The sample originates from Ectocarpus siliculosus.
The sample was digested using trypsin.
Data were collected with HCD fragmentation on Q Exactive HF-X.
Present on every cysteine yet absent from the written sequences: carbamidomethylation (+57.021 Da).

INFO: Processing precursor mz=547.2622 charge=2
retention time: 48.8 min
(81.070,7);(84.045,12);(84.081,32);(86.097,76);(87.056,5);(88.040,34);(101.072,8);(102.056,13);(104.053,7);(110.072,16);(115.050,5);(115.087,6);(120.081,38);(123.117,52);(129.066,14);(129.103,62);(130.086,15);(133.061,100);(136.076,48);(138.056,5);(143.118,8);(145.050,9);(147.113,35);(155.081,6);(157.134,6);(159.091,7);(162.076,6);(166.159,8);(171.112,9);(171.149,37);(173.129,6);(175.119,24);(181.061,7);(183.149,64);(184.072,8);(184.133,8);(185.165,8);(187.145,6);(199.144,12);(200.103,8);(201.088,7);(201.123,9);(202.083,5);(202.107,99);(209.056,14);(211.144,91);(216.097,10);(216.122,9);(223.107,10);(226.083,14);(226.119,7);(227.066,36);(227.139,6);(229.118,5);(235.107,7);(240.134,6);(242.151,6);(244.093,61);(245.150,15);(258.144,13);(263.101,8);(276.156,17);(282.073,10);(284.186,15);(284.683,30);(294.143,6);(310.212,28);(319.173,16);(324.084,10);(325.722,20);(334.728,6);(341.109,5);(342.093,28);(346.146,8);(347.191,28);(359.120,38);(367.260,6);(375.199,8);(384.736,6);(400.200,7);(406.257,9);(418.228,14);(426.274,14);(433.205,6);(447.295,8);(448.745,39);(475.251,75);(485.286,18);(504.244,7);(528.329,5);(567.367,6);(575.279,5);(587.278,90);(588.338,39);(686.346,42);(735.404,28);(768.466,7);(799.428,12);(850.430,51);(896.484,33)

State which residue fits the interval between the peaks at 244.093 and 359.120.
Gap 115.027: aspartate (D), residue mass 115.027.

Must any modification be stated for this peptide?
Nope.

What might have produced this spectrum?
DQDFLGAAEK
ID confidence: 0.99

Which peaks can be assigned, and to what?
imm. E-H2O = 84.045, imm. K-NH3 = 84.081, imm. L/I = 86.097, a1 = 88.040, imm. Q = 101.072, imm. E = 102.056, imm. F = 120.081, y1-H2O = 129.103, y1-NH3 = 130.086, y1 = 147.113, internal-GAA = 200.103, a2 = 216.097, b2-H2O = 226.083, b2-NH3 = 227.066, internal-LGA = 242.151, b2 = 244.093, y2-H2O = 258.144, y2 = 276.156, b3-H2O = 341.109, b3-NH3 = 342.093, y3 = 347.191, b3 = 359.120, y4 = 418.228, internal-DFLG = 433.205, y5 = 475.251, internal-QDFL = 504.244, y6 = 588.338, y7 = 735.404, y8 = 850.430

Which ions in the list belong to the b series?
b2 and b3.

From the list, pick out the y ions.
y1, y2, y3, y4, y5, y6, y7 and y8.

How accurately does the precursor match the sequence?
The deviation from the calculated m/z of 547.2617 is +1.0 ppm.

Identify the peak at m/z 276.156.
The peak at m/z 276.156 is y2: the last 2 residues (EK), charge 1+.